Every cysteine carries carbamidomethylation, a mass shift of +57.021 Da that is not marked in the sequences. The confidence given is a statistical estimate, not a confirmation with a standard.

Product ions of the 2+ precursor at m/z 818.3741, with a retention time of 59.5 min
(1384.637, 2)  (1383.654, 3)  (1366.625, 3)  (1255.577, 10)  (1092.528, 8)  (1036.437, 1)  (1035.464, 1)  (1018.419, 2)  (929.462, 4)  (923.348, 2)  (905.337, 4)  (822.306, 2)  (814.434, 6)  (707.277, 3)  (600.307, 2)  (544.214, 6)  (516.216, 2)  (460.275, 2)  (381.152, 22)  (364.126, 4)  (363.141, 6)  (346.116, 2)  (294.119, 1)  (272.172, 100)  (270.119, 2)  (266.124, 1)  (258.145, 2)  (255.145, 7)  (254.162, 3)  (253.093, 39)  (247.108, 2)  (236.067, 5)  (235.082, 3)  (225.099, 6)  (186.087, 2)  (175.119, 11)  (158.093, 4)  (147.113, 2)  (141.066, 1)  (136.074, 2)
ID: DHQYYDTIVNDPR
Match confidence: firm
PTMs: none
Monoisotopic mass: 1634.7325 Da
Mass error: +0.7 ppm
Assigned peaks: 272.172 = y2+, 253.093 = b2+, 381.152 = b3+, 175.119 = y1+, 1255.577 = y10+, 1092.528 = y9+, 255.145 = y2-NH3+, 225.099 = a2+, 363.141 = b3-H2O+, 814.434 = y7+, 544.214 = b4+, 364.126 = b3-NH3+, 929.462 = y8+, 158.093 = y1-NH3+, 905.337 = b7-H2O+, 1383.654 = y11+, 235.082 = b2-H2O+, 1366.625 = y11-NH3+, 254.162 = y2-H2O+, 707.277 = b5+, 1018.419 = b8-H2O+, 822.306 = b6+, 923.348 = b7+, 136.074 = imm(Y), 516.216 = a4+, 600.307 = y5+, 266.124 = int(HQ), 1036.437 = b8+

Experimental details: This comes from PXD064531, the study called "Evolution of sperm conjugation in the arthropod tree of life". Conditions of this sample: organism: Cuerna striata; material: spermatostyles (pooled from several males); extract: SDS-PAGE gel slice, in-gel tryptic digest; fraction: gel slice 4. The proteins were cleaved with trypsin. Which instrument? Orbitrap Fusion Lumos.